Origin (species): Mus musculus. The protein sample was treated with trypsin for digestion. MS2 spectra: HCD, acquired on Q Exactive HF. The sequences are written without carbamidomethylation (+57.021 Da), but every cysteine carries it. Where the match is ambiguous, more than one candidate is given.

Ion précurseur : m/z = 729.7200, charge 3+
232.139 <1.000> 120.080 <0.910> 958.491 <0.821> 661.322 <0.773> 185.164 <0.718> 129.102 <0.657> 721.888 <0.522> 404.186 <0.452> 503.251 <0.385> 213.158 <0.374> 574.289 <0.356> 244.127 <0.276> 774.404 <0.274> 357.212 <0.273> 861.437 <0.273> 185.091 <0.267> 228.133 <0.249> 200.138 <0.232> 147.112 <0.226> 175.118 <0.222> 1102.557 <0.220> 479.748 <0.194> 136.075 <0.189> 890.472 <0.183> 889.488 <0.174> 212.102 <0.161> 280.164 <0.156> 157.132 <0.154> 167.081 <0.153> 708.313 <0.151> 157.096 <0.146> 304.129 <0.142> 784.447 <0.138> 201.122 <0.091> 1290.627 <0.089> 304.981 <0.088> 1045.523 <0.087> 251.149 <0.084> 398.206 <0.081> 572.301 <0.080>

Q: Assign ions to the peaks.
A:
175.118: y1 +R
232.139: y2 +G
404.186: y4 +GN(+0.98)
503.251: y5 +V
574.289: y6 +A
661.322: y7 +S
774.404: y8 +L
861.437: y9 +S
958.491: y10 +P
479.748: y10^2+
1045.523: y11 +S
1290.627: y14 +STG
213.158: b2 +LV
357.212: b4 +SG
784.447: b9
185.164: a2
129.102: internal-GV-CO
157.096: internal-GV
167.081: internal-SP-H2O
185.091: internal-SP
201.122: internal-LS
228.133: internal-AVG
244.127: internal-VSG

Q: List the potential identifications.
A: LVSGVLGSALSTGSPSLSAVGN(+0.98)GR (98%)